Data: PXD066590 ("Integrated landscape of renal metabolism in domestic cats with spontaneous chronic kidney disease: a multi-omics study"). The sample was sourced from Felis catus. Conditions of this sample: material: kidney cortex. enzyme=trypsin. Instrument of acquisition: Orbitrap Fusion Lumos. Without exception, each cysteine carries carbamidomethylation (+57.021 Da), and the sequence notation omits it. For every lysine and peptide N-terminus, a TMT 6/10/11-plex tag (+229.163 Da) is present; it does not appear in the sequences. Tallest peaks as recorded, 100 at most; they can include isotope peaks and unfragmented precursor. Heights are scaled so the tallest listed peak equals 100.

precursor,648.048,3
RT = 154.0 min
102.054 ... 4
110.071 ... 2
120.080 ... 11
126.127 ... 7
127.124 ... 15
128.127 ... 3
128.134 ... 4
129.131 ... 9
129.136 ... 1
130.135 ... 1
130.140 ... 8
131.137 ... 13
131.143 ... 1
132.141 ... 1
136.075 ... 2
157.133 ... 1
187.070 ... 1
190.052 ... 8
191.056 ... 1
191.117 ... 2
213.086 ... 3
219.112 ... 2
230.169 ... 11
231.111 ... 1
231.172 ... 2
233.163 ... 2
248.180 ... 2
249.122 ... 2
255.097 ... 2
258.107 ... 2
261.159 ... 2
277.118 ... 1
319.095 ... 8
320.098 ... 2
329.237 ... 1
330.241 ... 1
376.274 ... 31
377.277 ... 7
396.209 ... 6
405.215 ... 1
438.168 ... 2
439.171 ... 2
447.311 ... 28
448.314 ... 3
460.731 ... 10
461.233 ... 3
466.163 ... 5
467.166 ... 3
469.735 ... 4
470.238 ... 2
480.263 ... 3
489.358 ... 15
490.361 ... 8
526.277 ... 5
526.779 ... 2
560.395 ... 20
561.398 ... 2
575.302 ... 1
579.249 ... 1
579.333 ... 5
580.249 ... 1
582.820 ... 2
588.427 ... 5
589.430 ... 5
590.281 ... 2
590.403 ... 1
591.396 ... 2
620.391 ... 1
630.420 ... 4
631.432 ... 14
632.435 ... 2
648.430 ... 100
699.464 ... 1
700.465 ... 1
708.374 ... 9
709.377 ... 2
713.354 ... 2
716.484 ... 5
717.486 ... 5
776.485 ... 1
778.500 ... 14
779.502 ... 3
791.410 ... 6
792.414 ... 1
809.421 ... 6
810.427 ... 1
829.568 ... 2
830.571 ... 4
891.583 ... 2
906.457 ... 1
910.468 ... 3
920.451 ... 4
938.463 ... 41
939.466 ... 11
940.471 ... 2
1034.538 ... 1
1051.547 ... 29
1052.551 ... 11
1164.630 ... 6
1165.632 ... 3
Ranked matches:
#1 SYVETELIFALAK [very high]
Chemical formula: C86[13C]8H150N16[15N]2O25; Explained intensity: 59%; Backbone bonds with an ion: 11 of 12; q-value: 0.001; Protein: Clathrin heavy chain (CLTC, A0ABI7Z5T9); Termini: one end was not made by the enzyme
What each peak is:
m/z 938.46: b6
m/z 376.27: y1
m/z 1051.55: b7
m/z 447.31: y2
m/z 560.40: y3
m/z 127.12: tag reporter
m/z 778.50: y5
m/z 631.43: y4
m/z 131.14: tag reporter
m/z 230.17: whole tag
m/z 120.08: imm F
m/z 1052.55: b7 13C
m/z 939.47: b6 13C
m/z 708.37: b4
m/z 129.13: tag reporter
m/z 130.14: tag reporter
m/z 377.28: y1 13C
m/z 126.13: tag reporter
m/z 809.42: b5
m/z 791.41: b5-H2O
m/z 1164.63: b8
m/z 579.33: b3
m/z 128.13: tag reporter
m/z 102.05: imm E
m/z 920.45: b6-H2O
m/z 448.31: y2 13C
m/z 910.47: a6
m/z 1165.63: b8 13C
m/z 779.50: y5 13C
m/z 480.26: b2
m/z 128.13: tag reporter
m/z 219.11: int(FA)
m/z 561.40: y3 13C
m/z 136.08: imm Y
m/z 632.44: y4 13C
m/z 261.16: int(IF)
m/z 231.17: whole tag 13C
m/z 191.12: int(FA-CO)
m/z 891.58: y6
m/z 233.16: int(IF-CO)
m/z 940.47: b6 13C2
m/z 709.38: b4 13C
m/z 810.43: b5 13C
m/z 131.14: tag reporter
m/z 792.41: b5-H2O 13C
m/z 129.14: tag reporter
m/z 132.14: tag reporter 13C
m/z 130.14: tag reporter